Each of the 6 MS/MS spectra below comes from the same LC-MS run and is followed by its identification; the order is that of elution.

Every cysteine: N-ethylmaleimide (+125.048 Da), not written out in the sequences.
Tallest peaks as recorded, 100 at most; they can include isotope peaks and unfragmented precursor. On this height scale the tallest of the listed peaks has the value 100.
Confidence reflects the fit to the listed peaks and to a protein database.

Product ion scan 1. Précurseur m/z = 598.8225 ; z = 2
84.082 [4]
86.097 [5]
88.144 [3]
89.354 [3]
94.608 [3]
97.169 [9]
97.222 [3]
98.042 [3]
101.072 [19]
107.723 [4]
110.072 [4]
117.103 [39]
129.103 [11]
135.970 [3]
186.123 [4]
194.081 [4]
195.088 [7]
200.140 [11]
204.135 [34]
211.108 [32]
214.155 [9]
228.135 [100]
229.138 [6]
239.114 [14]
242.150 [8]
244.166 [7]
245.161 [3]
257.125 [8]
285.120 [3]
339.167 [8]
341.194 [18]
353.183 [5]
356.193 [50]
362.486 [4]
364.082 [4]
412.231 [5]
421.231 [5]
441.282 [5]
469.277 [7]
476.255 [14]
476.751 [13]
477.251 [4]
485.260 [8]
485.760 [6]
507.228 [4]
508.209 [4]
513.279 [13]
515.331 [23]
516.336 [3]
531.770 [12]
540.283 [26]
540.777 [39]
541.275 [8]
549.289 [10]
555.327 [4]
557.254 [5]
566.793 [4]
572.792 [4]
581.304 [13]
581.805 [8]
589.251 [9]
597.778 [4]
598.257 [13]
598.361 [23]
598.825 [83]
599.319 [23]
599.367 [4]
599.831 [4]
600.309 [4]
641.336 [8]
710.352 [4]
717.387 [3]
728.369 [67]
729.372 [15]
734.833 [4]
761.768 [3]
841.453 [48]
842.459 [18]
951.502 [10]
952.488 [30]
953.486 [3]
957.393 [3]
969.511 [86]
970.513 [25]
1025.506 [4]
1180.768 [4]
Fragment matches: 204.14: y2 +GK; 341.19: y3 +H; 412.23: y4 +A; 513.28: y5 +T; 641.34: y6 +Q; 728.37: y7 +S; 841.45: y8 +I; 421.23: y8++; 969.51: y9 +Q; 485.26: y9++; 549.29: y10++ +Q; 228.14: b2 +VQ; 356.19: b3 +Q; 469.28: b4 +I; 129.10: y1-H2O; 186.12: y2-H2O; 710.35: y7-H2O; 951.50: y9-H2O; 952.49: y9-NH3; 476.26: y9-H2O++; 540.28: y10-H2O++; 540.78: y10-NH3++; 211.11: b2-NH3; 339.17: b3-NH3; 200.14: a2; 441.28: a4; 598.83: precursor++; 195.09: internal-HG; 214.16: internal-QI-CO; 242.15: internal-QI; 257.13: internal-QQ; 84.08: imm K-NH3; 86.10: imm L/I; 101.07: imm Q; 110.07: imm H; 229.14: b2 isotope; 485.76: y9++ isotope; 541.28: y10-NH3++ isotope; 729.37: y7 isotope; 842.46: y8 isotope; 953.49: y9-NH3 isotope; 970.51: y9 isotope
Top candidate: VQQISQTAHGK 0.99

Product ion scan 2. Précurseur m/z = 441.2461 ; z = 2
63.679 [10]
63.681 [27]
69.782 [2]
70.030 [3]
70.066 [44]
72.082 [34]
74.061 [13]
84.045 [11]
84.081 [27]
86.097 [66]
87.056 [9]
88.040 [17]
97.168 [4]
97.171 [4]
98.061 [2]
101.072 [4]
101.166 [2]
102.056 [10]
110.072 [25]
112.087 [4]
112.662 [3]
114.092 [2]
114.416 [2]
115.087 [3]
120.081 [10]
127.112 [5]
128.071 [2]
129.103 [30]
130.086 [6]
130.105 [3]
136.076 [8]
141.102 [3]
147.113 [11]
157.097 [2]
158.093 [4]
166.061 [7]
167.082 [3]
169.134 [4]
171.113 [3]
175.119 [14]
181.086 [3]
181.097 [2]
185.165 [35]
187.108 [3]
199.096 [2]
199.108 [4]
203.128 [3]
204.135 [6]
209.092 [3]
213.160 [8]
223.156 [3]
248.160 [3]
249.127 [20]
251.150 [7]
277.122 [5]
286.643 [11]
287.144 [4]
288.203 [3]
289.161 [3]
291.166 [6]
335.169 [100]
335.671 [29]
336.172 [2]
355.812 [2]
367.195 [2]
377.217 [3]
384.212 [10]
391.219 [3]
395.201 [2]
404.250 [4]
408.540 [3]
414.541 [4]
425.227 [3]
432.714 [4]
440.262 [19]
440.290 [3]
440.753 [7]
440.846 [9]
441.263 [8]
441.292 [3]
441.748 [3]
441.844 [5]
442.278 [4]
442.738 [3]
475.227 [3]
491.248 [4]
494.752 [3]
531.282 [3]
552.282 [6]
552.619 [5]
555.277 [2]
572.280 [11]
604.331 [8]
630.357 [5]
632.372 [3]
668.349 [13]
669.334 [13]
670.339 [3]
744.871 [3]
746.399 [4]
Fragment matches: 175.12: y1 +R; 289.16: y3 +GG; 475.23: y5 +GE; 572.28: y6 +P; 286.64: y6++; 669.33: y7 +P; 335.17: y7++; 213.16: b2 +IV; 158.09: y1-NH3; 185.17: a2; 70.07: imm P; 72.08: imm V; 84.05: imm E-H2O; 86.10: imm L/I; 102.06: imm E; 112.09: imm R-NH3; 287.14: y6++ isotope; 335.67: y7++ isotope; 336.17: y7++ 2nd isotope; 670.34: y7 isotope
Top candidate: IVPPGEGGR 0.95

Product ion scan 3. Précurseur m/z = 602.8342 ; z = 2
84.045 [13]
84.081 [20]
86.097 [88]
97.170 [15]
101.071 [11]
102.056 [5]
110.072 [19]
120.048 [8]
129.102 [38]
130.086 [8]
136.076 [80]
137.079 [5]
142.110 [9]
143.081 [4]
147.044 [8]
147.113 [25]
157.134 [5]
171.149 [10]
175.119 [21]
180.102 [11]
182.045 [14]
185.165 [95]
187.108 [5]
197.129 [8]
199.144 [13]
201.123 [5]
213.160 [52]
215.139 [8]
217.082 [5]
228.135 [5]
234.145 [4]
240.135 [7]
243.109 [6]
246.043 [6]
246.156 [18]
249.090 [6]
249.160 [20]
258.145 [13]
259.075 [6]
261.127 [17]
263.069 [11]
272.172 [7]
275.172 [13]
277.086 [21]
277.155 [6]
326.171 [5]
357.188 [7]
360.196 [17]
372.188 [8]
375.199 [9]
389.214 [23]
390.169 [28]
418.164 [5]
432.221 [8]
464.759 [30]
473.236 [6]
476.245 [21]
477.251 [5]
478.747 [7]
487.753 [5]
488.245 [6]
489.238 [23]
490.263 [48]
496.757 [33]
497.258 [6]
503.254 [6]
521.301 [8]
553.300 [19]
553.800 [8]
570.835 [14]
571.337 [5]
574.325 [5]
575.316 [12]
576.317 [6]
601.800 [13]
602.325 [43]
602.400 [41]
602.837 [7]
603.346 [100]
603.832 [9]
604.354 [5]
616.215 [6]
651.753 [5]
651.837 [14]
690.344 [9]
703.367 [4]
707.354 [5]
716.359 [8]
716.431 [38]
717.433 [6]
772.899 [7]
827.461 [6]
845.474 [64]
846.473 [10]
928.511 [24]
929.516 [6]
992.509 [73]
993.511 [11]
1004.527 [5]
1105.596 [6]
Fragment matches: 147.11: y1 +K; 275.17: y2 +Q; 389.21: y3 +N; 490.26: y4 +T; 716.43: y6 +IL; 845.47: y7 +E; 992.51: y8 +M[Oxidation]; 496.76: y8++; 1105.60: y9 +L; 553.30: y9++; 213.16: b2 +VL; 360.20: b3 +M[Oxidation]; 489.24: b4 +E; 129.10: y1-H2O; 130.09: y1-NH3; 258.15: y2-NH3; 372.19: y3-NH3; 473.24: y4-NH3; 827.46: y7-H2O; 928.51: y8-CH4SO; 464.76: y8-CH4SO++; 487.75: y8-H2O++; 488.25: y8-NH3++; 521.30: y9-CH4SO++; 185.17: a2; 570.84: precursor-CH4SO++; 602.84: precursor++; 197.13: internal-LT-H2O; 215.14: internal-LT; 243.11: internal-NQ; 249.09: internal-M[Oxidation]E-CO; 259.08: internal-M[Oxidation]E-H2O; 261.13: internal-LM[Oxidation]; 277.09: internal-M[Oxidation]E; 390.17: internal-LM[Oxidation]E; 503.25: internal-LM[Oxidation]EI; 84.05: imm E-H2O; 84.08: imm K-NH3; 86.10: imm L/I; 101.07: imm Q; 102.06: imm E; 497.26: y8++ isotope; 553.80: y9++ isotope; 571.34: precursor-CH4SO++ isotope; 717.43: y6 isotope; 846.47: y7 isotope; 929.52: y8-CH4SO isotope; 993.51: y8 isotope
Top candidate: VLM[Oxidation]EILTNQK 0.99

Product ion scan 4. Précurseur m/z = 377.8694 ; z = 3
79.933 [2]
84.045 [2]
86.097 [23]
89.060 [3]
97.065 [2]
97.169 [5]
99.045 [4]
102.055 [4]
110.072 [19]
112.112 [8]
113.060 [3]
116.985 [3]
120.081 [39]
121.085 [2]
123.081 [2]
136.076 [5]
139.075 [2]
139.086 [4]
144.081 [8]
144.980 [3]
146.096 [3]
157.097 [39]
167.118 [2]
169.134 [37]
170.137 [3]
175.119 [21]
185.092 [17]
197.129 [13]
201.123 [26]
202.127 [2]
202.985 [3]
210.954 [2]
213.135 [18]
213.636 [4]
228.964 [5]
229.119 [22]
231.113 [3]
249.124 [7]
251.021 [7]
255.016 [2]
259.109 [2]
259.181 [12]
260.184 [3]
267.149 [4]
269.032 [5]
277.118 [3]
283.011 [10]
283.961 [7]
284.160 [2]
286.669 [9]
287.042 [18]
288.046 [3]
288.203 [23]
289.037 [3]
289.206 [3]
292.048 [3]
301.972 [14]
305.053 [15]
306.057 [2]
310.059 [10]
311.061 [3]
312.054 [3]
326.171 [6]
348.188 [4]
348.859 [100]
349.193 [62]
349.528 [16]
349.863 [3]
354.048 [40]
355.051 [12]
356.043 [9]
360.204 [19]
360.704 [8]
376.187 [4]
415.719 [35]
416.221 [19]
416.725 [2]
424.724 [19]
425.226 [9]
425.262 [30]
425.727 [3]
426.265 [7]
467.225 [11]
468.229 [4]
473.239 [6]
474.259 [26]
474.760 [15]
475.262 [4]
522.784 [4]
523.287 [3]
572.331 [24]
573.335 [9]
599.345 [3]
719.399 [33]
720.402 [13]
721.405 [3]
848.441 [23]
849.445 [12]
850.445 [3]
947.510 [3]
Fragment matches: 175.12: y1 +R; 288.20: y2 +L; 425.26: y3 +H; 213.14: y3++; 572.33: y4 +F; 286.67: y4++; 719.40: y5 +F; 360.20: y5++; 848.44: y6 +E; 424.72: y6++; 947.51: y7 +V; 474.26: y7++; 522.78: y8++ +P; 348.86: y8+++; 185.09: b2 +SP; 284.16: b3 +V; 415.72: y6-H2O++; 157.10: a2; 169.13: internal-PV-CO; 197.13: internal-PV; 201.12: internal-VE-CO; 229.12: internal-VE; 249.12: internal-EF-CO; 259.11: internal-EF-H2O; 277.12: internal-EF; 326.17: internal-PVE; 376.19: internal-VEF; 473.24: internal-PVEF; 84.05: imm E-H2O; 86.10: imm L/I; 102.06: imm E; 110.07: imm H; 120.08: imm F; 121.09: imm F isotope; 170.14: internal-PV-CO isotope; 202.13: internal-VE-CO isotope; 213.64: y3++ isotope; 289.21: y2 isotope; 349.19: y8+++ isotope; 349.53: y8+++ 2nd isotope; 349.86: y8+++ 3rd isotope; 360.70: y5++ isotope; 416.22: y6-H2O++ isotope; 416.73: y6-H2O++ 2nd isotope; 425.23: y6++ isotope; 425.73: y6++ 2nd isotope; 426.27: y3 isotope; 474.76: y7++ isotope; 475.26: y7++ 2nd isotope; 523.29: y8++ isotope; 573.34: y4 isotope; 720.40: y5 isotope; 721.41: y5 2nd isotope; 849.45: y6 isotope; 850.45: y6 2nd isotope
Top candidate: SPVEFFHLR 0.99

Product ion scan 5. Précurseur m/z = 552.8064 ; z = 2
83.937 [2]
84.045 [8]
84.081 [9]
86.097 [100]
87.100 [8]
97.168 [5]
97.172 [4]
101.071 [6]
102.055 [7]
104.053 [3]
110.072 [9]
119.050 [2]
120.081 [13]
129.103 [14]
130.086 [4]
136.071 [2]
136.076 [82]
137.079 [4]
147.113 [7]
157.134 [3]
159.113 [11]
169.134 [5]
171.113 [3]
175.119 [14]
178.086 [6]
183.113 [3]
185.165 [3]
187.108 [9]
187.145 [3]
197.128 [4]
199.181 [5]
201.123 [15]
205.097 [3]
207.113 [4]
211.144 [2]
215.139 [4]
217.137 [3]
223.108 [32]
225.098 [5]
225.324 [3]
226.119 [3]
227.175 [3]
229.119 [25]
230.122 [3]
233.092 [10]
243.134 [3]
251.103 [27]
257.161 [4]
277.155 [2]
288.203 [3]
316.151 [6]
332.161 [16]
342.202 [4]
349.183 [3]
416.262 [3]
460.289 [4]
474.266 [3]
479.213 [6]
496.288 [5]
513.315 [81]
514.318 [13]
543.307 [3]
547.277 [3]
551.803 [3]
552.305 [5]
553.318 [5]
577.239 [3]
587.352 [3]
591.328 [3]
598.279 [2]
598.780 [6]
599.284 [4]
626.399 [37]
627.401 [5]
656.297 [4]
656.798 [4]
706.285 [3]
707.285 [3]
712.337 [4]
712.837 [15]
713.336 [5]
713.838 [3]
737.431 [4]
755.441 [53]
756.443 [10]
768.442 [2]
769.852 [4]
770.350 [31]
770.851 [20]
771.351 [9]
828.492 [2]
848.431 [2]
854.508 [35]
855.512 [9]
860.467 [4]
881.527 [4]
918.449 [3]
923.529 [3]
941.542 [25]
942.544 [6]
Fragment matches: 175.12: y1 +R; 288.20: y2 +L; 416.26: y3 +Q; 513.32: y4 +P; 257.16: y4++; 626.40: y5 +L; 755.44: y6 +E; 854.51: y7 +V; 941.54: y8 +S; 251.10: b2 +YS; 479.21: b4 +VE; 496.29: y4-NH3; 737.43: y6-H2O; 923.53: y8-H2O; 233.09: b2-H2O; 332.16: b3-H2O; 223.11: a2; 159.11: internal-SV-CO; 187.11: internal-SV; 201.12: internal-VE-CO; 211.14: internal-LP; 215.14: internal-EL-CO; 226.12: internal-PQ; 229.12: internal-VE; 243.13: internal-EL; 316.15: internal-SVE; 342.20: internal-VEL; 84.05: imm E-H2O; 86.10: imm L/I; 101.07: imm Q; 102.06: imm E; 136.08: imm Y; 87.10: imm L/I isotope; 137.08: imm Y isotope; 230.12: internal-VE isotope; 514.32: y4 isotope; 627.40: y5 isotope; 756.44: y6 isotope; 855.51: y7 isotope; 942.54: y8 isotope
Top candidate: YSVELPQLR 0.99

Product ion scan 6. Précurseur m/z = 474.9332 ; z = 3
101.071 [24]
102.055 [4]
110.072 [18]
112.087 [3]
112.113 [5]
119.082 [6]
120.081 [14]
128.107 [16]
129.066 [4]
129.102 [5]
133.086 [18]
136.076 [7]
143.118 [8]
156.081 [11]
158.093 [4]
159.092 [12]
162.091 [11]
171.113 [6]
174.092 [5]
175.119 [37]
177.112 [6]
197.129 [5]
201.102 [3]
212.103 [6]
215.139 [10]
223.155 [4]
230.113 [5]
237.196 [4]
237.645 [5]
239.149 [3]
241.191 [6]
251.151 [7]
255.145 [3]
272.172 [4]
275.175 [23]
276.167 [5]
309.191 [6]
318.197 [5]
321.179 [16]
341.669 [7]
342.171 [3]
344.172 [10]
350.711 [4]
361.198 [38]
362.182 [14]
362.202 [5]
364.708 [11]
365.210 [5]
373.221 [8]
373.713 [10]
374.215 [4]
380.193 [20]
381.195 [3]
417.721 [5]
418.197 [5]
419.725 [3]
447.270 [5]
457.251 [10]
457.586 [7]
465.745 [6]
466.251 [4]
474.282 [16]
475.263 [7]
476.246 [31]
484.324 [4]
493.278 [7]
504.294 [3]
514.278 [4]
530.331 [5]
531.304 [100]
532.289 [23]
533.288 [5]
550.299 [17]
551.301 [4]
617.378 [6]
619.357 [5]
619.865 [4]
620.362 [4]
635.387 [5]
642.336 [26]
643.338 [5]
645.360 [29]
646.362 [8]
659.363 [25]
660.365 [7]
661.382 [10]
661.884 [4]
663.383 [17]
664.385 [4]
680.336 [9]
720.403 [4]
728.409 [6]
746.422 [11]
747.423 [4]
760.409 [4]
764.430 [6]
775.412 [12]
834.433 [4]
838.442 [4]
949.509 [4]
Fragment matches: 175.12: y1 +R; 361.20: y2 +W; 237.65: y3++ +L; 531.30: y4 +G; 659.36: y5 +Q; 760.41: y6 +T; 380.19: b3 +ELH; 493.28: b4 +I; 550.30: b5 +G; 663.38: b6 +L; 764.43: b7 +T; 949.51: b9 +QG; 158.09: y1-NH3; 344.17: y2-NH3; 457.25: y3-NH3; 514.28: y4-NH3; 642.34: y5-NH3; 362.18: b3-H2O; 532.29: b5-H2O; 746.42: b7-H2O; 373.71: b7-H2O++; 102.06: a1; 215.14: a2; 635.39: a6; 143.12: internal-IG-CO; 171.11: internal-IG; 212.10: internal-TQ-H2O; 223.16: internal-LH-CO; 230.11: internal-TQ; 251.15: internal-LH; 101.07: imm Q; 110.07: imm H; 112.09: imm R-NH3; 159.09: imm W; 362.20: y2 isotope; 374.22: b7-H2O++ isotope; 381.20: b3 isotope; 533.29: b5-H2O isotope; 551.30: b5 isotope; 643.34: y5-NH3 isotope; 660.37: y5 isotope; 664.39: b6 isotope; 747.42: b7-H2O isotope
Top candidate: ELHIGLTQGLWR 0.99

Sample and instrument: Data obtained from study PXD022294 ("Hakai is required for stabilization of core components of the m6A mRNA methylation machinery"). Species: Drosophila melanogaster. Sample details: strain: S2R+; material: cells; genotype: control knockdown (lacZ dsRNA). Enzyme: trypsin. Instrument: Q Exactive Plus (fragmentation by HCD).